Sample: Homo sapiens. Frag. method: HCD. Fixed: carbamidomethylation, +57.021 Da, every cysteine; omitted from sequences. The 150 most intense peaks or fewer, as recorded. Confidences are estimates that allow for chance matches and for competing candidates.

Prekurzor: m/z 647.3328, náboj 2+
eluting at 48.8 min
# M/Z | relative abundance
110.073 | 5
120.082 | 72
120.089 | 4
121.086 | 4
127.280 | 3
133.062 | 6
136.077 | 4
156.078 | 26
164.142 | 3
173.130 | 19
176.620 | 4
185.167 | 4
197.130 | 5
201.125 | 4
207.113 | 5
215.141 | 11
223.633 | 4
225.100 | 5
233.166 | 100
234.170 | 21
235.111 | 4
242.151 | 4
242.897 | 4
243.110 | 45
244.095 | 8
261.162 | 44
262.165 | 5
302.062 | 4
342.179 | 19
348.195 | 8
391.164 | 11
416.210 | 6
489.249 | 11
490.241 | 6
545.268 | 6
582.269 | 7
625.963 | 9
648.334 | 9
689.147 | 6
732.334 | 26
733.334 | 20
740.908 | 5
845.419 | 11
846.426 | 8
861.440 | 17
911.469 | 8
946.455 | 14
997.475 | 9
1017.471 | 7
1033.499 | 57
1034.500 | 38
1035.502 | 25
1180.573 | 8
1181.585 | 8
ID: IFSTLNEFVSH [high, 99%]
Mods: none
Formula: C60H88N14O18
Error: +8.5 ppm
Intensity explained: 78%
Protein: Tyrosine-protein kinase FRK (FRK, P42685)
Protein positions: 182-192
Order taken from the database: N6-E7
Interpreted peaks: 110.07 immonium H, 120.08 immonium F, 121.09 immonium F M+1, 156.08 y1, 197.13 TL-H2O internal, 207.11 FS-CO internal, 215.14 TL internal, 225.10 y2-H2O, 233.17 a2, 234.17 a2 M+1, 235.11 FS internal, 243.11 y2, 244.10 NE internal, 261.16 b2, 262.17 b2 M+1, 342.18 y3, 348.20 b3, 391.16 NEF internal, 489.25 y4, 582.27 y10-NH3 2+, 732.33 y6, 733.33 y6 M+1, 845.42 y7, 846.43 y7 M+1, 1033.50 y9, 1034.50 y9 M+1, 1035.50 y9 M+2, 1180.57 y10, 1181.59 y10 M+1